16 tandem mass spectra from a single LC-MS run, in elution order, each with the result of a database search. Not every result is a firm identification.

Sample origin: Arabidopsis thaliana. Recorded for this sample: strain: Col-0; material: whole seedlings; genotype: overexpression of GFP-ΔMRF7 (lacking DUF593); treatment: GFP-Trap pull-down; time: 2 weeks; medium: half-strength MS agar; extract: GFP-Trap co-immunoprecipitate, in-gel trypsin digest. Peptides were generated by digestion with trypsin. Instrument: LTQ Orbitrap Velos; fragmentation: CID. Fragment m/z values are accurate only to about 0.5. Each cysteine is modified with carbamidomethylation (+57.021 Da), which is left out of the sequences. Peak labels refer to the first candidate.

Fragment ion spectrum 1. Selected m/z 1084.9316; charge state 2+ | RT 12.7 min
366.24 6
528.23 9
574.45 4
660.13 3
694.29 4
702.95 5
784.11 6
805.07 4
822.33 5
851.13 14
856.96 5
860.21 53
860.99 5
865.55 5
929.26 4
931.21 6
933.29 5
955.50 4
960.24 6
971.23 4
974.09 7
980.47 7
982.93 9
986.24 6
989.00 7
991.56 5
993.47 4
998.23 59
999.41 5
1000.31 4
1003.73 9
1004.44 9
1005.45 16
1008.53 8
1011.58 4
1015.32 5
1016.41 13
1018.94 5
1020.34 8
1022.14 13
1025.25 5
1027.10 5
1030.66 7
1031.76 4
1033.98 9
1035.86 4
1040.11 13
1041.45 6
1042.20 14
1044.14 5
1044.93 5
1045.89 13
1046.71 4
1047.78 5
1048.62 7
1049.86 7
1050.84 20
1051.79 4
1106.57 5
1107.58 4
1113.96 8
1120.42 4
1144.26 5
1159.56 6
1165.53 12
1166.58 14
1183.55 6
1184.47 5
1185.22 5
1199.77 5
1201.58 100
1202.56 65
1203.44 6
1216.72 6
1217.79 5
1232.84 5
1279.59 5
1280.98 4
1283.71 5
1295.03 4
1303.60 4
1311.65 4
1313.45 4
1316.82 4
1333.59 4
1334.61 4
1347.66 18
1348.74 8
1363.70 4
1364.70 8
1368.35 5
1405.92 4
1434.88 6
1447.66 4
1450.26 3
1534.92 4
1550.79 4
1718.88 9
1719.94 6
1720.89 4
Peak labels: no assignments
Match: unidentified

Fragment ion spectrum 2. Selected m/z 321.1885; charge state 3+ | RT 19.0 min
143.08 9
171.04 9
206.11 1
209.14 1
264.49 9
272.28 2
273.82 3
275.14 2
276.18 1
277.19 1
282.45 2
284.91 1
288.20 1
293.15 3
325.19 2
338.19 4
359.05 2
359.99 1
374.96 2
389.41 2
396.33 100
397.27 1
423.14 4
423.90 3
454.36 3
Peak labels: no assignments
Match: no confident match

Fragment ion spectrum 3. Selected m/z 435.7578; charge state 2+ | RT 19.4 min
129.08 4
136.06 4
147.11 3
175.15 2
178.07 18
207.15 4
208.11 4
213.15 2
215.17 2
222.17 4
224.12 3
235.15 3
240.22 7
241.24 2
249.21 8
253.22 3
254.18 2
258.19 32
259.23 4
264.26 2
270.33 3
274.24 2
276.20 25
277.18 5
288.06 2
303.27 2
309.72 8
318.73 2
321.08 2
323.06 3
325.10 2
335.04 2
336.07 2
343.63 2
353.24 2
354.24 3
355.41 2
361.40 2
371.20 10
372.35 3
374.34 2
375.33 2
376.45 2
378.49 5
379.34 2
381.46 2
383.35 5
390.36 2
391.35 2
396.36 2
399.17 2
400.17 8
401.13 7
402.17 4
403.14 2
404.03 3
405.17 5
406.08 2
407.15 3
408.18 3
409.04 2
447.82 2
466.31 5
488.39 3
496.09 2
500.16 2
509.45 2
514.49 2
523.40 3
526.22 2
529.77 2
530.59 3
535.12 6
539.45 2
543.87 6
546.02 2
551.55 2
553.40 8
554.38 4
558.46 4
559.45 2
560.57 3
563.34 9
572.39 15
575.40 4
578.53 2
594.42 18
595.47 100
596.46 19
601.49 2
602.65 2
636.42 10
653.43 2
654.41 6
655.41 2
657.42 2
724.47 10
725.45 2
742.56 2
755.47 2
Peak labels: 147.11: y1 | 276.20: y2 | 391.35: y3 | 488.39: y4 | 601.49: y5 | 270.33: b2 | 383.35: b3 | 595.47: b5 | 724.47: b6 | 258.19: y2-H2O | 253.22: b2-NH3 | 596.46: b5 13C | 725.45: b6 13C
Match: IRIPDEK, 85%
Elemental formula: C38H67N11O12; Precursor mass error: +4.6 ppm; Explained intensity: 39%

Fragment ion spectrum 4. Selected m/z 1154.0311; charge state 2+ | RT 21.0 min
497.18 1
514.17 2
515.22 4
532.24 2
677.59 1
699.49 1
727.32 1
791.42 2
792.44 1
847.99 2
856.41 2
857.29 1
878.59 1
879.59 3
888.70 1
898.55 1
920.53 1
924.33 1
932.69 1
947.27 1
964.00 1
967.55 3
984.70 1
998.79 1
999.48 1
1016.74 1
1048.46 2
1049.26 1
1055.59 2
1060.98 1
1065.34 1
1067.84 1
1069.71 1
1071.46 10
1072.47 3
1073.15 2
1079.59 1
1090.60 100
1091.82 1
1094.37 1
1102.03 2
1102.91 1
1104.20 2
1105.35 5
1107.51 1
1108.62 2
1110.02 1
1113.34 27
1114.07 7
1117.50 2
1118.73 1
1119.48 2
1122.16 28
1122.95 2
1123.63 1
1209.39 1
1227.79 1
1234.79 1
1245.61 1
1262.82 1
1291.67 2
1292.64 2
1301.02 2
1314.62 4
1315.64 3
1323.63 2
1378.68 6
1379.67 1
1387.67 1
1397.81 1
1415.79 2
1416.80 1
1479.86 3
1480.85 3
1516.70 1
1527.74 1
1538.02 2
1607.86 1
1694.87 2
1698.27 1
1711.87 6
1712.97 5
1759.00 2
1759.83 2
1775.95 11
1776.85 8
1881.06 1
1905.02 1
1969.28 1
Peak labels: 791.42: y6 | 1048.46: y8 | 1291.67: y11 | 1378.68: y12 | 1479.86: y13 | 1775.95: y16 | 532.24: b4 | 1117.50: y9-H2O | 879.59: y16-H2O^2 | 515.22: b4-NH3 | 792.44: y6 13C | 1379.67: y12 13C | 1480.85: y13 13C | 1776.85: y16 13C
Match: CNKEPAQTSGVSQENM[Oxidation]NLQR, 90%
Elemental formula: C90H151N31O36S2; Precursor mass error: +4.2 ppm; Explained intensity: 15%

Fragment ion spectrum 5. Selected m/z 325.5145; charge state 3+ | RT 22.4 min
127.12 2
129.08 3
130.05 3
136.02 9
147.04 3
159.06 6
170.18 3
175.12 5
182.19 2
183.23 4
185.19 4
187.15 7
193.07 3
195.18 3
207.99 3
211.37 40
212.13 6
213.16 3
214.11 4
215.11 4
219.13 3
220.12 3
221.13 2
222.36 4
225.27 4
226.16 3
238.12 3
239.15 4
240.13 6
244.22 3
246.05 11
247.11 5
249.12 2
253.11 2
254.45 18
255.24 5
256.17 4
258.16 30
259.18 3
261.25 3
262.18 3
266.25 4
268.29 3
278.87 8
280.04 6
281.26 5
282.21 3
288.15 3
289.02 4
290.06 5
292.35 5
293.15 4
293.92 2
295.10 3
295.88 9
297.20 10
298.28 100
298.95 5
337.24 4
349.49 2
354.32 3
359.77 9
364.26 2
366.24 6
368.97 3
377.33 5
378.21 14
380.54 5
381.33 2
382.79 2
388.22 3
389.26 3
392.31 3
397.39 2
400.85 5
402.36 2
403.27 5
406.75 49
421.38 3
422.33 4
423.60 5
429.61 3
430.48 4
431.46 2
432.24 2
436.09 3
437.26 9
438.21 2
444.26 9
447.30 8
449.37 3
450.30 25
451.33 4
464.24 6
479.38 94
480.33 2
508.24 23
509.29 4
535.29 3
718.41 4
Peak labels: 175.12: y1 | 508.24: y3 | 718.41: y5 | 359.77: y5^2 | 450.30: b4-NH3 | 159.06: Imm-W | 451.33: b4-NH3 13C | 509.29: y3 13C
Match: QKPIWM[Oxidation]R, 90%
Elemental formula: C44H71N13O10S; Precursor mass error: +5.0 ppm; Explained intensity: 11%

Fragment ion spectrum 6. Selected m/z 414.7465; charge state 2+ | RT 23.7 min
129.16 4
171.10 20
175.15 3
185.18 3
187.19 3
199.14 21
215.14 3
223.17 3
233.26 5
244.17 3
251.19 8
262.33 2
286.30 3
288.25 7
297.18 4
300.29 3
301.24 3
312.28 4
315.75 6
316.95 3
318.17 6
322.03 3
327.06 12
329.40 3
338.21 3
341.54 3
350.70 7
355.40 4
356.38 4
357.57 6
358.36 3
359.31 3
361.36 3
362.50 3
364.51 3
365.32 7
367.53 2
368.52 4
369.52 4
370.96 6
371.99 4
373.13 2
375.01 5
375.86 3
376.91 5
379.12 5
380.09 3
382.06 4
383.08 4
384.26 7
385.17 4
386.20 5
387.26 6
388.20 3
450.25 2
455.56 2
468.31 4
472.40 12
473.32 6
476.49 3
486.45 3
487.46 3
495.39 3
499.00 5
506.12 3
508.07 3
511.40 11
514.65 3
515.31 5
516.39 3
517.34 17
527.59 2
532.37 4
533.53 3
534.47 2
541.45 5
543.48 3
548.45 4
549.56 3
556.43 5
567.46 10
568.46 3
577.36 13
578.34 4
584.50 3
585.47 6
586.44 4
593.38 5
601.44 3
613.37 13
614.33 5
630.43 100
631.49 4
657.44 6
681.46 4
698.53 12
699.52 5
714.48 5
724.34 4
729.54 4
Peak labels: 585.47: b5 | 567.46: b5-H2O | 472.40: y4 or b4
Match: EKVDLPK, 30%; alternatively KVEDIPK, 25%
Different peptides fit this precursor.

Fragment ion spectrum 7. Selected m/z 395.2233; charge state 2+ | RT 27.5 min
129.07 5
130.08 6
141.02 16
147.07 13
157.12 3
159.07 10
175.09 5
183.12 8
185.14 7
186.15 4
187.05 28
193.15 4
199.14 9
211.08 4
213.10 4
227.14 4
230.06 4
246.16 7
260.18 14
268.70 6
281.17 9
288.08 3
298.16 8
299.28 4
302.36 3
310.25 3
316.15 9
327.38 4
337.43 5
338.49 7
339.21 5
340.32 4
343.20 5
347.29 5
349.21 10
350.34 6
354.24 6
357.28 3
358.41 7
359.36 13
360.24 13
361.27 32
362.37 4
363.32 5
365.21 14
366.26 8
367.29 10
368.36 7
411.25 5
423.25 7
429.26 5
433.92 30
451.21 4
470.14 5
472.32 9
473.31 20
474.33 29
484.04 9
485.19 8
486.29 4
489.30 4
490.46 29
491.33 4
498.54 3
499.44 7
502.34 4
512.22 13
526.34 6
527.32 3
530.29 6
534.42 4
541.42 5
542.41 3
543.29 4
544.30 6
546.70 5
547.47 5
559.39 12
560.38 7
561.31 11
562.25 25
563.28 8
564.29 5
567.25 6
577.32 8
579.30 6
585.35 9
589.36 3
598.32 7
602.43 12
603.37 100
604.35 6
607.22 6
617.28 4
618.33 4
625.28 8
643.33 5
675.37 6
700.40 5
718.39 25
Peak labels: 147.07: y1 | 260.18: y2 | 361.27: y3 | 474.33: y4 | 603.37: y5 | 718.39: y6 | 187.05: b2 | 316.15: b3 | 429.26: b4 | 530.29: b5 | 643.33: b6 | 129.07: y1-H2O | 130.08: y1-NH3 | 343.20: y3-H2O | 585.35: y5-H2O | 700.40: y6-H2O | 298.16: b3-H2O | 512.22: b5-H2O | 625.28: b6-H2O | 159.07: a2 | 288.08: a3 | 362.37: y3 13C | 604.35: y5 13C
Match: ADELTLK, 95%
Elemental formula: C34H60N8O13; Precursor mass error: +5.1 ppm; Explained intensity: 38%

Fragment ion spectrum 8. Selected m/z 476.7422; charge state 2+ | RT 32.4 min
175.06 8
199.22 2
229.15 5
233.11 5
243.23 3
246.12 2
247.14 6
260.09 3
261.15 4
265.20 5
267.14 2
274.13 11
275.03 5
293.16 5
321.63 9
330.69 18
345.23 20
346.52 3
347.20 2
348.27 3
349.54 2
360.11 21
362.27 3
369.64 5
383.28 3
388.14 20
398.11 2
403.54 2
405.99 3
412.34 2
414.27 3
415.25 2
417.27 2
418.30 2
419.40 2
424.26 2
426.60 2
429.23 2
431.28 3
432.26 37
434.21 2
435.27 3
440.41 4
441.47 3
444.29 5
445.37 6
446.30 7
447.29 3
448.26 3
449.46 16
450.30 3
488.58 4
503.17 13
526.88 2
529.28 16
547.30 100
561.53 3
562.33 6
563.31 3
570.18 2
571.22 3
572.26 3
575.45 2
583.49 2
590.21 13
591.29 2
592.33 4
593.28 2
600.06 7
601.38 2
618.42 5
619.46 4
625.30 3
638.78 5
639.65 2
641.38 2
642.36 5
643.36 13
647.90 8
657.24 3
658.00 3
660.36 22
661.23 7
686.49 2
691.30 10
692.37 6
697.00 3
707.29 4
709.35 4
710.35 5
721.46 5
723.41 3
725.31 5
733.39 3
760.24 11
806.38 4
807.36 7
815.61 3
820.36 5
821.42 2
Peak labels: 175.06: y1 | 345.23: y3 | 432.26: y4 | 547.30: y5 | 660.36: y6 | 330.69: y6^2 | 293.16: b2 | 414.27: y4-H2O | 529.28: y5-H2O | 642.36: y6-H2O | 643.36: y6-NH3 | 321.63: y6-H2O^2 | 388.14: b3-H2O | 503.17: b4-H2O | 590.21: b5-H2O | 274.13: y2 or y5^2 | 591.29: b5-H2O 13C
Match: EYIDSAVR, 98%
Elemental formula: C41H65N11O15; Precursor mass error: +3.9 ppm; Explained intensity: 48%

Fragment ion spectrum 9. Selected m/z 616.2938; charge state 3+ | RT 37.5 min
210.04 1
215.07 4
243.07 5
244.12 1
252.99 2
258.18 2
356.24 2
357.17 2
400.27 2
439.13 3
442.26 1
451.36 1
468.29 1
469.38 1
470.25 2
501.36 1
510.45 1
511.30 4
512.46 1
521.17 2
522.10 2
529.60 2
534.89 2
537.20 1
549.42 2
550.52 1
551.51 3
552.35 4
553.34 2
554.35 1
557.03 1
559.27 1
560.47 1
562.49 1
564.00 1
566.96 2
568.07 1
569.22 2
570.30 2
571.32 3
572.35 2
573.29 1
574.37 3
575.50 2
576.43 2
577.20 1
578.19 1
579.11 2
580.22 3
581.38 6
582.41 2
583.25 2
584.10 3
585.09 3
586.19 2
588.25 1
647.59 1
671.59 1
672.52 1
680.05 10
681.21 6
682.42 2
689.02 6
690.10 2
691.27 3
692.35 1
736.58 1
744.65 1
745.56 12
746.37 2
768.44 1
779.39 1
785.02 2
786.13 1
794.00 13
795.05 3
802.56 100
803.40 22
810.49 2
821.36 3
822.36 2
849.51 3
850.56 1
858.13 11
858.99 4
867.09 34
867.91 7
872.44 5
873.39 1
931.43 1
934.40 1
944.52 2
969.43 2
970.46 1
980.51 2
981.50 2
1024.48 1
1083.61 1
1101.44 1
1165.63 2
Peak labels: 439.13: y3 | 552.35: y4 | 689.02: y11^2 | 745.56: y12^2 | 802.56: y13^2 | 867.09: y14^2 | 243.07: b2 | 357.17: b3 | 580.22: b5-H2O | 215.07: a2 | 680.05: y11-H2O^2 or y11-NH3^2 | 858.13: y14-H2O^2 or y14-NH3^2
Match: IENLQSHDNNEIYEK selected as M+1, 90%; alternatively IGSLVDCQSSNDPEGLR, 5%
Different peptides fit this precursor.
Elemental formula: C78H120N22O30; Explained intensity: 49%

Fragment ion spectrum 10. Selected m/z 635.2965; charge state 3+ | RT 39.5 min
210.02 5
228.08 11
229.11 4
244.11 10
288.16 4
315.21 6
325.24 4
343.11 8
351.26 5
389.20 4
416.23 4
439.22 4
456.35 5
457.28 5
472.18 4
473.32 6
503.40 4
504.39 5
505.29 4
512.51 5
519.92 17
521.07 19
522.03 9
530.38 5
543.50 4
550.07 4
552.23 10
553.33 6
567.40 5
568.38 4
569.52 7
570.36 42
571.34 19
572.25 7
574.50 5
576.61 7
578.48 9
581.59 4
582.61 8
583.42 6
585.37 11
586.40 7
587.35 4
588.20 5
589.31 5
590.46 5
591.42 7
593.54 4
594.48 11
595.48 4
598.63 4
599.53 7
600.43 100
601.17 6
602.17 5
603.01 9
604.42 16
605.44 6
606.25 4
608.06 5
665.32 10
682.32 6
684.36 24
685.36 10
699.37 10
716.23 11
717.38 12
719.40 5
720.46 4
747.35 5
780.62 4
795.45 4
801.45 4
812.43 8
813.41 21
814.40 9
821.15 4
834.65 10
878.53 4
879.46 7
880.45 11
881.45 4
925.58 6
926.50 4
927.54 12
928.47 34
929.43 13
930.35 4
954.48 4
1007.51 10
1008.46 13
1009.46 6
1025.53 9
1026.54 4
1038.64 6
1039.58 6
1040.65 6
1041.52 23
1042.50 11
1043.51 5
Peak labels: no assignments
Match: not identified

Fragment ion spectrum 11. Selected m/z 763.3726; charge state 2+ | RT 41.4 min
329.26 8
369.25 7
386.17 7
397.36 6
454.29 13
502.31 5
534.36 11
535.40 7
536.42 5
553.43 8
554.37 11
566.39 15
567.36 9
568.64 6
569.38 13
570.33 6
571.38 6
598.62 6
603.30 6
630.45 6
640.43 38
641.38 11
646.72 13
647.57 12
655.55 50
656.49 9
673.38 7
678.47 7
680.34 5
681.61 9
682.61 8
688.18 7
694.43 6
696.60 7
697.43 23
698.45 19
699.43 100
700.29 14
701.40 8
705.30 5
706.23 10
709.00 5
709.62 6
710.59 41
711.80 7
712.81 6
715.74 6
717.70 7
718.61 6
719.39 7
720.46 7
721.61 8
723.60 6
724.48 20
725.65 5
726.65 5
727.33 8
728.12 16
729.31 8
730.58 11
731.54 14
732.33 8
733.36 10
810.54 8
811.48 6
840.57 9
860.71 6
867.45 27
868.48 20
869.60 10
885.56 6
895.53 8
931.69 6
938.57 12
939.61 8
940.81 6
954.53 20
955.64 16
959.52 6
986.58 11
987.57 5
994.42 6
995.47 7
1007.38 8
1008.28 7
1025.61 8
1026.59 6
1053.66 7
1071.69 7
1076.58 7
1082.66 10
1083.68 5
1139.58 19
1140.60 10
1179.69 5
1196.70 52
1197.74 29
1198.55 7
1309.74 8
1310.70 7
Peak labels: no assignments
Match: unassigned

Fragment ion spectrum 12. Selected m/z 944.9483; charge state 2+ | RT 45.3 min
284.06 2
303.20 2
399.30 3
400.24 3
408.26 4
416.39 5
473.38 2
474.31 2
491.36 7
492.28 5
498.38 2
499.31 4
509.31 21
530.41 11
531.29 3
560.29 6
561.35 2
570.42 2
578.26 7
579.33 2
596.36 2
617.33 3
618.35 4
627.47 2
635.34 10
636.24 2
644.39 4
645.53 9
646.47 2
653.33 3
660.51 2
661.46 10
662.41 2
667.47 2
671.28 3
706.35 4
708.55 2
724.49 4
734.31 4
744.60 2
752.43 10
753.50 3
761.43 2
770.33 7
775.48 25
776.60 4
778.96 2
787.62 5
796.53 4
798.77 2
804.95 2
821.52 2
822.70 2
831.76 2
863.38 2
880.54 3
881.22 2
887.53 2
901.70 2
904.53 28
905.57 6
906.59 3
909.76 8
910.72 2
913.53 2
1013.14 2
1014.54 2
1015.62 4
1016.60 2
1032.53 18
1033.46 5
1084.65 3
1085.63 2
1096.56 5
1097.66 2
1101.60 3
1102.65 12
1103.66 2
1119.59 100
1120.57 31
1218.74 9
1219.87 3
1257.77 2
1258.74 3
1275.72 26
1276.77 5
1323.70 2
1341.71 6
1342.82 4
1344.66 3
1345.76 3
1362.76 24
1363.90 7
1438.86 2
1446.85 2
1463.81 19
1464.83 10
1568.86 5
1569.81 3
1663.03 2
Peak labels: 303.20: y2 | 416.39: y3 | 530.41: y4 | 661.46: y5 | 775.48: y6 | 904.53: y7 | 1032.53: y8 | 1119.59: y9 | 1218.74: y10 | 1275.72: y11 | 1362.76: y12 | 1463.81: y13 | 796.53: y14^2 | 880.54: y16^2 | 671.28: b7 | 770.33: b8 | 399.30: y3-NH3 | 644.39: y5-NH3 | 887.53: y7-NH3 | 1014.54: y8-H2O | 1015.62: y8-NH3 | 1101.60: y9-H2O | 1102.65: y9-NH3 | 1258.74: y11-NH3 | 1344.66: y12-H2O | 1446.85: y13-NH3 | 408.26: b4-H2O | 509.31: b5-H2O | 596.36: b6-H2O | 653.33: b7-H2O | 752.43: b8-H2O | 1096.56: b11-H2O | 1341.71: b13-H2O | 1568.86: b15-H2O | 499.31: a5 | 531.29: y4 13C | 662.41: y5 13C | 776.60: y6 13C | 905.57: y7 13C | 1016.60: y8-NH3 13C | 1033.46: y8 13C | 1103.66: y9-NH3 13C | 1120.57: y9 13C | 1219.87: y10 13C | 1276.77: y11 13C | 1342.82: b13-H2O 13C | 1363.90: y12 13C | 1464.83: y13 13C
Match: EPAQTSGVSQENMNLQR, 99%
Elemental formula: C75H125N25O30S; Precursor mass error: +4.0 ppm; Explained intensity: 75%

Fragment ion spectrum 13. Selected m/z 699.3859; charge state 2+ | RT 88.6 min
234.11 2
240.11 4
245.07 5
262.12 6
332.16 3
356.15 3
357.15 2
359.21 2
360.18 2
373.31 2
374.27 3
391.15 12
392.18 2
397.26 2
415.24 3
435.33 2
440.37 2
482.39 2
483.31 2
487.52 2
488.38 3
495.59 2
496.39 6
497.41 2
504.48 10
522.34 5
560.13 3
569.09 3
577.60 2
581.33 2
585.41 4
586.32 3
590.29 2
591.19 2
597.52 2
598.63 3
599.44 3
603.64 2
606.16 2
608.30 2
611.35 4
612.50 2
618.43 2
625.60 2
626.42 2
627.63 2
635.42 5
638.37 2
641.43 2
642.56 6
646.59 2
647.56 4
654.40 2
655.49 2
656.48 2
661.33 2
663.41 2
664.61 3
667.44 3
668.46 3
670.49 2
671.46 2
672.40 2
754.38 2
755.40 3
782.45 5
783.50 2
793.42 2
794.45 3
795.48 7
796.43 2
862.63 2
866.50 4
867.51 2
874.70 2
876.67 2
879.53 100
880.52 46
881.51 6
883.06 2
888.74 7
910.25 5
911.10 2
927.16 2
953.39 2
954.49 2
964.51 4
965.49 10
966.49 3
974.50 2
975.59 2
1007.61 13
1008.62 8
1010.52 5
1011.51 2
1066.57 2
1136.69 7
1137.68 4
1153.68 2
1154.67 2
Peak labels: no assignments
Match: unidentified

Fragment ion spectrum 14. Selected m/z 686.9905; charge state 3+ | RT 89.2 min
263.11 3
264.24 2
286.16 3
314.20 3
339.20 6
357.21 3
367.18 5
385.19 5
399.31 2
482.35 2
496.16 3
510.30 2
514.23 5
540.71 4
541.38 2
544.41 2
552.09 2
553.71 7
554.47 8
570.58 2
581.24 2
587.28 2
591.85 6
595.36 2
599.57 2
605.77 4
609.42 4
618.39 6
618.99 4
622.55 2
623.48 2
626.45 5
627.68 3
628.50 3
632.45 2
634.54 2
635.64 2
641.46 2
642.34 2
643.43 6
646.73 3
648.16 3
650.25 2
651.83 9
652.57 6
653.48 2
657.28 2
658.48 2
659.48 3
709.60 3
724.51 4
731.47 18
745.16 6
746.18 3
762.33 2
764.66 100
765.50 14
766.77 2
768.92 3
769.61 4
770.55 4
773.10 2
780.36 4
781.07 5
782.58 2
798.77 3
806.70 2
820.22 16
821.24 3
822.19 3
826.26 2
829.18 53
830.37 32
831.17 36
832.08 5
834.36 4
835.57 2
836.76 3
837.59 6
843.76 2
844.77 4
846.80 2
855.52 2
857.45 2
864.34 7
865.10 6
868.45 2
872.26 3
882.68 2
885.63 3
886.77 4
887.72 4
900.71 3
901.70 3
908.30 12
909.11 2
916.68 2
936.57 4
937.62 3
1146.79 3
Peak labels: 595.36: y4 | 837.59: y6 | 936.57: y7 | 764.66: y12^2 | 829.18: y13^2 | 908.30: y15^2 | 937.62: y7 13C
Match: EDSAEYEEGIVLEEYRK, 95%
Elemental formula: C89H135N21O35; Precursor mass error: +3.3 ppm; Explained intensity: 30%

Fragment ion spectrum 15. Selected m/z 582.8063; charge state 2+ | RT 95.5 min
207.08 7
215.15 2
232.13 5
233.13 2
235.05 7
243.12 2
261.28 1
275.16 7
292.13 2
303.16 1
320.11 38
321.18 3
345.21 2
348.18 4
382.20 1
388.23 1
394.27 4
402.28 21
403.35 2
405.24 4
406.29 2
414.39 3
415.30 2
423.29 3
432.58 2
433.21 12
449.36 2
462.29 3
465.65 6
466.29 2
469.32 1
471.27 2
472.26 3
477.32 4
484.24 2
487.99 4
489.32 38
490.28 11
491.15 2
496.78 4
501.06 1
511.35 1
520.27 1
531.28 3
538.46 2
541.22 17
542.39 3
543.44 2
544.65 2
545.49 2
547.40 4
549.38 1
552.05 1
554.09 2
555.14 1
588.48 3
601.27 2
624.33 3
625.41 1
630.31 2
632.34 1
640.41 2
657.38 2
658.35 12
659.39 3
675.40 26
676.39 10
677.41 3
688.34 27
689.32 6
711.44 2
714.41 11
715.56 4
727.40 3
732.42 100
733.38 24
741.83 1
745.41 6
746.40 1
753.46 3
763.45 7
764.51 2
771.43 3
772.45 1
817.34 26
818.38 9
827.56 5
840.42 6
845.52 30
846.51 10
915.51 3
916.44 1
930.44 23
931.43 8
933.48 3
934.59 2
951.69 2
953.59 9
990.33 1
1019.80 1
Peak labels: 232.13: y2 | 345.21: y3 | 402.28: y4 | 489.32: y5 | 675.40: y7 | 732.42: y8 | 845.52: y9 | 423.29: y9^2 | 496.78: y10^2 | 320.11: b3 | 433.21: b4 | 490.28: b5 | 676.39: b7 | 763.45: b8 | 933.48: b10 | 714.41: y8-H2O | 827.56: y9-H2O | 745.41: b8-H2O | 915.51: b10-H2O | 292.13: a3 | 405.24: a4 | 462.29: a5 | 658.35: b7-H2O or y7-NH3 | 403.35: y4 13C | 491.15: b5 13C | 677.41: b7 13C | 715.56: y8-H2O 13C | 733.38: y8 13C | 746.40: b8-H2O 13C | 764.51: b8 13C | 846.51: y9 13C | 916.44: b10-H2O 13C
Match: DGFLGSVSGLGR, 99%
Elemental formula: C50H81N15O17; Precursor mass error: +3.9 ppm; Explained intensity: 60%

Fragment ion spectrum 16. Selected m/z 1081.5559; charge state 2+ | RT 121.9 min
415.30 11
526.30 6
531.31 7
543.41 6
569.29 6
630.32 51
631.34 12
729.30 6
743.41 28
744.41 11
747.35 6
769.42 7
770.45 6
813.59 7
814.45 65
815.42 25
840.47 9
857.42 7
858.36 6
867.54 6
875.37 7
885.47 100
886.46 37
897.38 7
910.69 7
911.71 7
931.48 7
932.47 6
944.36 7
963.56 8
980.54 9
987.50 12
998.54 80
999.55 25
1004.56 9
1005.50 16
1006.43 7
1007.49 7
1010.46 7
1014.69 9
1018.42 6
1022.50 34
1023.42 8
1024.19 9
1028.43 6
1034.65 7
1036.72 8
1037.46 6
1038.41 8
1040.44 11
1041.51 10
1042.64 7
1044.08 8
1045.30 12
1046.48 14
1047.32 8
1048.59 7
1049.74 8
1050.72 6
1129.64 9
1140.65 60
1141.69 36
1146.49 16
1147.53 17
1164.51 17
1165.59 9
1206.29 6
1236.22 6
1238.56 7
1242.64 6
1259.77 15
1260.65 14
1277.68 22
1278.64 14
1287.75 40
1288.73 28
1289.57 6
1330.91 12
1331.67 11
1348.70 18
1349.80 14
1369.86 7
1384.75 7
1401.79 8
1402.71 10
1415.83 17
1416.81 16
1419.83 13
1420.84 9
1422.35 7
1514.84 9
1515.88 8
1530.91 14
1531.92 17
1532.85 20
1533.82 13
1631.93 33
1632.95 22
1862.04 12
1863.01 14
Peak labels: 415.30: y4 | 543.41: y5 | 630.32: y6 | 743.41: y7 | 814.45: y8 | 885.47: y9 | 998.54: y10 | 1140.65: y12 | 1287.75: y13 | 1415.83: y14 | 1530.91: y15 | 1631.93: y16 | 531.31: b5 | 747.35: b7 | 875.37: b8 | 1022.50: b9 | 1164.51: b11 | 1277.68: b12 | 1348.70: b13 | 1419.83: b14 | 1532.85: b15 | 1862.04: b18 | 867.54: y9-H2O | 729.30: b7-H2O | 857.42: b8-H2O | 1004.56: b9-H2O | 1005.50: b9-NH3 | 1146.49: b11-H2O | 1147.53: b11-NH3 | 1401.79: b14-H2O | 1402.71: b14-NH3 | 1514.84: b15-H2O | 980.54: y10-H2O or y19^2 | 631.34: y6 13C | 744.41: y7 13C | 815.42: y8 13C | 886.46: y9 13C | 999.55: y10 13C | 1006.43: b9-NH3 13C | 1023.42: b9 13C | 1141.69: y12 13C | 1165.59: b11 13C | 1278.64: b12 13C | 1288.73: y13 13C | 1349.80: b13 13C | 1416.81: y14 13C | 1420.84: b14 13C | 1533.82: b15 13C | 1632.95: y16 13C | 1863.01: b18 13C
Match: MATNLTDQFAALAALSQNPGK, 99%
Elemental formula: C93H152N26O31S; Precursor mass error: +6.2 ppm; Explained intensity: 72%